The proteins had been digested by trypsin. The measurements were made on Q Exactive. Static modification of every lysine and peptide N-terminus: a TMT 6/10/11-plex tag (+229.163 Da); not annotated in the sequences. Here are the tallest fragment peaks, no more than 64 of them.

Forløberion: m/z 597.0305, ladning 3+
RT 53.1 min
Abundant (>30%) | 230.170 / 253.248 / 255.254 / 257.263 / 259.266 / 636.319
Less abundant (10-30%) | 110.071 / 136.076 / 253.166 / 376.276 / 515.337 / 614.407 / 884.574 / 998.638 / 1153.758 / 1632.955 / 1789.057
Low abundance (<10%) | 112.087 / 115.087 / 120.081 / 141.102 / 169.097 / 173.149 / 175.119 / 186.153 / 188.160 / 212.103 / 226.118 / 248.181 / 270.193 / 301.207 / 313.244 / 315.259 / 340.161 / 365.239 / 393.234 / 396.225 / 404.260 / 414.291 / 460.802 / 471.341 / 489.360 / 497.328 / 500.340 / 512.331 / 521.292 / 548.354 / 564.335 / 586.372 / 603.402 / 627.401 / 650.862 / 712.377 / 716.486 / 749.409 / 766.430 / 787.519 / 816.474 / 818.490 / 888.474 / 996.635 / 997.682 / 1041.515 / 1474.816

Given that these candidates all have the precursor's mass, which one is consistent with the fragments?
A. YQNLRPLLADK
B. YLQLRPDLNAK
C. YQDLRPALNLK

C
b and y ion matches: 3 for A, 2 for B and 12 for C.

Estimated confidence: 0.99
Fragment annotation: R-NH3 immonium = 112.087, Y immonium = 136.076, intact tag = 230.170, a1 = 365.239, y1 = 376.276, b1 = 393.234, internal-PALN = 396.225, y2 = 489.360, y7-NH3²⁺ = 512.331, b2 = 521.292, y3-NH3 = 586.372, y3 = 603.402, b3 = 636.319, b9²⁺ = 650.862, y4 = 716.486, b4 = 749.409, y5 = 787.519, y6 = 884.574, b5-NH3 = 888.474, y8 = 1153.758